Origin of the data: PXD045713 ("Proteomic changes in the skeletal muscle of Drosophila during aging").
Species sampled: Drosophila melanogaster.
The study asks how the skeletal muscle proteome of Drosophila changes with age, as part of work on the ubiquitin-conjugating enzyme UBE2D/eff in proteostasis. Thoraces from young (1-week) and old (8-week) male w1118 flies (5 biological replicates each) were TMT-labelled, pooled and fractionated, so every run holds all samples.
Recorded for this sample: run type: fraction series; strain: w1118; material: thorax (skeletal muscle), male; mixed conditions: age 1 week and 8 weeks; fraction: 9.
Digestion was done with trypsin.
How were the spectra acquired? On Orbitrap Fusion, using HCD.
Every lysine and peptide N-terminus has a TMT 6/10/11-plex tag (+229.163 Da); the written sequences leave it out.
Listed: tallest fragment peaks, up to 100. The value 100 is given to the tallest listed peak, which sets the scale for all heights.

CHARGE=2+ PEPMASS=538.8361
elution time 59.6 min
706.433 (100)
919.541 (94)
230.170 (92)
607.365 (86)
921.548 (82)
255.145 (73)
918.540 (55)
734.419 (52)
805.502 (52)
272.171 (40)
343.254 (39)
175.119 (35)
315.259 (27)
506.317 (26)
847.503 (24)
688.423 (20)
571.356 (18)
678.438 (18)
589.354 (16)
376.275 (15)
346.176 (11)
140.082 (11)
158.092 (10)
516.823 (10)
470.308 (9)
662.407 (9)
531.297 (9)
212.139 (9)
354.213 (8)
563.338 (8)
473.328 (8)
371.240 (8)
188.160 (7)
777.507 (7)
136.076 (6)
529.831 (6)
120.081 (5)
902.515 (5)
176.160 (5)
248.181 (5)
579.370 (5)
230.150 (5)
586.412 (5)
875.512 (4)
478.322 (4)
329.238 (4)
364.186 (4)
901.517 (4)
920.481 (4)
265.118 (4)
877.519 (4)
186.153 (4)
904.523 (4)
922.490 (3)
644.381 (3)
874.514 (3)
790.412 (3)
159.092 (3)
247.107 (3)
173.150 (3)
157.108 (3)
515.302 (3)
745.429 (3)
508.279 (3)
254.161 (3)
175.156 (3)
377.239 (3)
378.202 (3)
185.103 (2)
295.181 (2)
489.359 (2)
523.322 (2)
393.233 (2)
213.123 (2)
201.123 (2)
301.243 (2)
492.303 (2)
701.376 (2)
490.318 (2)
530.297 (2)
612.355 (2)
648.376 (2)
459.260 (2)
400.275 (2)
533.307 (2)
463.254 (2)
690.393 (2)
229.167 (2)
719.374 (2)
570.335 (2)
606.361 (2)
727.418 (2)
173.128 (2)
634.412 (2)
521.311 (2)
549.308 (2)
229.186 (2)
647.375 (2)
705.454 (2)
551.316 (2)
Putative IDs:
* LYTVVPR, high, 99%
PTMs: only the fixed ones | Theoretical neutral mass: 1075.6593 Da | Precursor error: -1.5 ppm | Share of listed intensity explained: 62% | Bond coverage: 6 of 6 | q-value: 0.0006
Explained peaks: b4 706.433, intact tag 230.170, b3 607.365, y2-NH3 255.145, y6 734.419, b5 805.502, y2 272.171, b1 343.254, y1 175.119, a1 315.259, b2 506.317, b4-H2O 688.423, y5 571.356, a4 678.438, b3-H2O 589.354, internal YTV-H2O 346.176, y1-NH3 158.092, y4 470.308, y3-NH3 354.213, y3 371.240, a5 777.507, Y immonium 136.076, precursor-H2O++ 529.831, a3 579.370, a2 478.322, internal YTV 364.186, internal YT 265.118, internal YT-H2O 247.107, y1-H2O 157.108, y2-H2O 254.161, internal TV 201.123, internal YTVV 463.254, internal TV-CO 173.128